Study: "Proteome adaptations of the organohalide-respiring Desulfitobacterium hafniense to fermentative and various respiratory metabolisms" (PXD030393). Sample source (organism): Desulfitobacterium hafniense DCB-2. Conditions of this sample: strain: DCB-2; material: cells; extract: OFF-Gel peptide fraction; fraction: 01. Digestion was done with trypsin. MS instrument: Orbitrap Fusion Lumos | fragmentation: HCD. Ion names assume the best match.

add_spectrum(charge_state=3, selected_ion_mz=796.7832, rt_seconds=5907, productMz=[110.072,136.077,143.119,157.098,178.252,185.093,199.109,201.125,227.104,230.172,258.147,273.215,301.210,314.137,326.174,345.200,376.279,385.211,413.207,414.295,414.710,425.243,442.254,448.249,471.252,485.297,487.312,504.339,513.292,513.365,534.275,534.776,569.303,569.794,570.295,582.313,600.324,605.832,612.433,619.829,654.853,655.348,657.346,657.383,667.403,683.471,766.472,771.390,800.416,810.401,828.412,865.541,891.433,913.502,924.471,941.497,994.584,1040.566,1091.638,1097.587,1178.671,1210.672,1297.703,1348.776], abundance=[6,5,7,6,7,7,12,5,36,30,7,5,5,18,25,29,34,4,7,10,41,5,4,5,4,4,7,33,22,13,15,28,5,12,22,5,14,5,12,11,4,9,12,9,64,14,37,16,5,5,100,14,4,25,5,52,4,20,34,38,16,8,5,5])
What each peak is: [(136.077, "immonium Y"), (157.098, "VG internal"), (185.093, "SP internal"), (199.109, "PE-CO internal"), (201.125, "IS internal"), (227.104, "PE internal"), (230.172, "tag ion"), (258.147, "GIS internal"), (314.137, "SPE internal"), (326.174, "PEV internal"), (345.200, "b_1"), (376.279, "y_1"), (413.207, "SPEV internal"), (425.243, "PEVV internal"), (442.254, "b_2"), (485.297, "a_3"), (487.312, "y_2-NH3"), (504.339, "y_2"), (513.292, "b_3"), (582.313, "b_4-H2O"), (600.324, "b_4"), (657.346, "b_5"), (667.403, "y_3"), (766.472, "y_4"), (771.390, "b_6"), (800.416, "a_7"), (810.401, "b_7-H2O"), (828.412, "b_7"), (865.541, "y_5"), (913.502, "a_8"), (924.471, "b_8-NH3"), (941.497, "b_8"), (994.584, "y_6"), (1040.566, "b_9"), (1091.638, "y_7"), (1097.587, "b_10"), (1178.671, "y_8"), (1210.672, "b_11"), (1297.703, "b_12"), (1348.776, "y_10")]
Call: (tmt)-DPASGNGLVGISPEVVYQK(tmt)
Chance of being right: 99%
Also possible: none found
Modifications: a TMT 6/10/11-plex tag on the N-terminus and a TMT 6/10/11-plex tag on K19
Formula: C101[13C]8H176N24[15N]2O33
Calculated monoisotopic mass: 2387.3102 Da
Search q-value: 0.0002
Order not shown by the fragments: none